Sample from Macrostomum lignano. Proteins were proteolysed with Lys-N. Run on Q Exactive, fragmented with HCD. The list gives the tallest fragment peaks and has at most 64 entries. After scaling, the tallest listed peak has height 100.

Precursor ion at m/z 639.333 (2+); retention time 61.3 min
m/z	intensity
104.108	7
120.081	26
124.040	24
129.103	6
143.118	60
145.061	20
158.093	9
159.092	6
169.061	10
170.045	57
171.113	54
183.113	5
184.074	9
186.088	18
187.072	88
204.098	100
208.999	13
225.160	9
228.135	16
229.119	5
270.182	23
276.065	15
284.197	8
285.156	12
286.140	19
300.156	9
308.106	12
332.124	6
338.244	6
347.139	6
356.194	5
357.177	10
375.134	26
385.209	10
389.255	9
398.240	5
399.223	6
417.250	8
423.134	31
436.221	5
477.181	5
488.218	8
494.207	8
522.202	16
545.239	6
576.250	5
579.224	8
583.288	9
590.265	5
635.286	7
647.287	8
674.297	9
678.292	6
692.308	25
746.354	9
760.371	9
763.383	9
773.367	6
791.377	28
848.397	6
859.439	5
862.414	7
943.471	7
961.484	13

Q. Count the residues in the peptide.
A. 12 residues long.

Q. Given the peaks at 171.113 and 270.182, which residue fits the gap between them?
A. The spacing of 99.069 matches valine (V), whose residue mass is 99.068.

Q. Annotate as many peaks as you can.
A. 204.10 y(2) +NA | 171.11 b(2) +LG | 270.18 b(3) +V | 417.25 b(4) +F | 692.31 b(6) +C(+57.02)D | 791.38 b(7) +V | 961.48 b(9) +LG | 186.09 y(2)-H2O | 187.07 y(2)-NH3 | 300.16 y(3)-NH3 | 356.19 y(4)-H2O | 357.18 y(4)-NH3 | 674.30 b(6)-H2O | 773.37 b(7)-H2O | 943.47 b(9)-H2O | 143.12 a(2) | 389.26 a(4) | 763.38 a(7) | 228.14 int(LN) | 276.07 int(C(+57.02)D) | 284.20 int(LGL) | 285.16 int(GLN) | 308.11 int(FC(+57.02)) | 375.13 int(C(+57.02)DV) | 385.21 int(DVLG) | 398.24 int(LGLN) | 423.13 int(FC(+57.02)D) | 488.22 int(C(+57.02)DVL) | 522.20 int(VFC(+57.02)D) | 120.08 Imm-F

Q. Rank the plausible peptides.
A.
1. LGVFC(+57.02)DVLGLNA [99%]

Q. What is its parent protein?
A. EF-hand domain-containing protein (A0A1I8GCD0), residues 55 to 66.

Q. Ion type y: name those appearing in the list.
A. y2.